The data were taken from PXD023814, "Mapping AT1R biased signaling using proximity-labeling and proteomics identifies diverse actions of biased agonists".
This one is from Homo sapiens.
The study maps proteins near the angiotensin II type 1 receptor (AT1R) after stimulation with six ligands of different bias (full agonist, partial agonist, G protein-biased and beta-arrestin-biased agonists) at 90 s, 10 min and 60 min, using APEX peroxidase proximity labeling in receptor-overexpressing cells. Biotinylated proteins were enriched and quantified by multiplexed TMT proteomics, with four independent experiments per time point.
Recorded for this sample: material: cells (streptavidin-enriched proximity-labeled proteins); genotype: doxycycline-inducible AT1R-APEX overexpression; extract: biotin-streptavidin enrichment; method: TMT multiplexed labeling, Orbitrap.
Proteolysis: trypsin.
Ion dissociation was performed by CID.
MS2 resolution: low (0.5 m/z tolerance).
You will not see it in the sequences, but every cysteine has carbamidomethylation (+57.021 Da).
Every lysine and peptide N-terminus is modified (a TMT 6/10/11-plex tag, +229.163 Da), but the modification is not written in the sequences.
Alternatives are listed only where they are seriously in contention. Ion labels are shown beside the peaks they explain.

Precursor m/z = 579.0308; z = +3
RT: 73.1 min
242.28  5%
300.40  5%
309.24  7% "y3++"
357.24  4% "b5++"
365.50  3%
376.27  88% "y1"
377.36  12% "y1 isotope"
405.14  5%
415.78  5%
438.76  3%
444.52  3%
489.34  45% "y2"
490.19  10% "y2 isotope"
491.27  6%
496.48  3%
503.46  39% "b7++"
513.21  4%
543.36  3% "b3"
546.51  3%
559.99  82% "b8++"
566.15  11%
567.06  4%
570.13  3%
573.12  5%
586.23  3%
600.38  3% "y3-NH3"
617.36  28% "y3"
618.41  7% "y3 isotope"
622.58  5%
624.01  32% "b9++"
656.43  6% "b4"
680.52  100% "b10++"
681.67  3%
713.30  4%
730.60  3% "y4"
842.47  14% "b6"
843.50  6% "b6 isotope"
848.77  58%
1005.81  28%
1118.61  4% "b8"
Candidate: TVLIGEYLQIK (very high)
Formula: C76[13C]8H141N15[15N]2O21 | Monoisotopic mass: 1734.0697 Da | Intensity explained: 75% | Bond coverage: 8 of 10 | Protein: Fibroblast growth factor receptor 2 (FGFR2, P21802) | Position in protein: 85-95 | Measured neutral mass: 1734.071 Da | Residues the ladder does not order: T1-L3